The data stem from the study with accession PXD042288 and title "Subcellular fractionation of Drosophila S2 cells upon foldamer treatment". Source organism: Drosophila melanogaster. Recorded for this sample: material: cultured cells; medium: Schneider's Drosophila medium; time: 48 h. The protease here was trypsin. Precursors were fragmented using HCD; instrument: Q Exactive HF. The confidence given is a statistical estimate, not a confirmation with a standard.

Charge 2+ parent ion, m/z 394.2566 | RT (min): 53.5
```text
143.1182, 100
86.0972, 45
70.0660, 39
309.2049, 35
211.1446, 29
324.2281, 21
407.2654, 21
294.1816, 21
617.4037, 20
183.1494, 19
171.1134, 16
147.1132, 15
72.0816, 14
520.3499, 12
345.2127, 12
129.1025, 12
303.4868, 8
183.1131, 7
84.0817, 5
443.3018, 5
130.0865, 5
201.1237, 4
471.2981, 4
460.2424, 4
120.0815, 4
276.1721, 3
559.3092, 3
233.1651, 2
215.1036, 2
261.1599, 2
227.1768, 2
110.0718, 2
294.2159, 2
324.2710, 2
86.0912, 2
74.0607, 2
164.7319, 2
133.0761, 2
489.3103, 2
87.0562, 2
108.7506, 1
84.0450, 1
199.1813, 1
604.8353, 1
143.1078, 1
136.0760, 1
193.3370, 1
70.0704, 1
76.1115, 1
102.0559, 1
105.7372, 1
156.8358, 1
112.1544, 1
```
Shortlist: {"GLPLLFK": "almost certain, 99%"}
Modifications: none
Mass error: -2.2 ppm
Bond coverage: 5 of 6
Taxon: Drosophila melanogaster
Order taken from the database: G1-L2
Fragment ions: 70.0660 imm. P; 84.0817 imm. K-NH3; 86.0972 imm. L/I; 120.0815 imm. F; 129.1025 y1-H2O; 130.0865 y1-NH3; 143.1182 a2; 147.1132 y1; 171.1134 b2; 183.1494 LP-CO internal; 199.1813 LL-CO internal; 211.1446 LP internal; 227.1768 LL internal; 233.1651 LF-CO internal; 261.1599 LF internal; 276.1721 y2-H2O; 294.1816 y2; 309.2049 y5++; 324.2281 LPL internal; 407.2654 y3; 471.2981 PLLF internal; 520.3499 y4; 617.4037 y5